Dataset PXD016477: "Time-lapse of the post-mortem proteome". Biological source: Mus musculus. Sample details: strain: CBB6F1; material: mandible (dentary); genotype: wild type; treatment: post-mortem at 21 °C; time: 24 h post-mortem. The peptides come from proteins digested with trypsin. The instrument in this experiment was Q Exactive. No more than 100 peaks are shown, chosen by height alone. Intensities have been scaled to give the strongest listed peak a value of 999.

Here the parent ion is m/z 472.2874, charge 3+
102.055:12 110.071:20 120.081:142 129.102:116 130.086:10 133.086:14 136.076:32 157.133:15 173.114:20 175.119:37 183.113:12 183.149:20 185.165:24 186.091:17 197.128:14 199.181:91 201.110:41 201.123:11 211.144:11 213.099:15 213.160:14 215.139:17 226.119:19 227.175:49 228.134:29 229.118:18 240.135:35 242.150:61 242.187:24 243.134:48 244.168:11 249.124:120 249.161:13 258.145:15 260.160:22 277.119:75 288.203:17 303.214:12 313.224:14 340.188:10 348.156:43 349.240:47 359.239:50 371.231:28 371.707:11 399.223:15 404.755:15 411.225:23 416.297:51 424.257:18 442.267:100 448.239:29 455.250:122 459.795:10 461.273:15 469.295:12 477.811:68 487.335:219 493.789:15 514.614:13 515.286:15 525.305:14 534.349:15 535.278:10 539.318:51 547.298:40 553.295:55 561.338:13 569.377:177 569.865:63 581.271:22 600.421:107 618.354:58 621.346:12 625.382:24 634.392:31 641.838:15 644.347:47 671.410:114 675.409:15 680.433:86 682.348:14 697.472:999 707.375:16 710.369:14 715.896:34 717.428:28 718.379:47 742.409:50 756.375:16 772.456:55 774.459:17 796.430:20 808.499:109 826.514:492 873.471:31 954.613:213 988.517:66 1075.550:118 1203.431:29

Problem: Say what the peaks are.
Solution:
303.214,y2
416.297,y3
487.335,y4
244.168,y4 2+
600.421,y5
697.472,y6
349.240,y6 2+
826.514,y7
954.613,y8
477.811,y8 2+
534.349,y9 2+
569.865,y10 2+
634.392,y11 2+
277.119,b2
348.156,b3
718.379,b6
129.102,y1-H2O
130.086,y1-NH3
808.499,y7-H2O
404.755,y7-H2O 2+
469.295,y8-NH3 2+
625.382,y11-H2O 2+
249.124,a2
183.149,internal PL-CO
211.144,internal PL
240.135,internal KE-H2O
242.187,internal LK
258.145,internal KE
313.224,internal ALK
340.188,internal EPL
371.231,internal LKE
411.225,internal EPLA
442.267,internal EALK
102.055,imm E
120.081,imm F

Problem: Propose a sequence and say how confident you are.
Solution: FEALKEPLAIRK, 0.99

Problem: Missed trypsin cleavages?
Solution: Number missed: 2, directly after K5 and R11.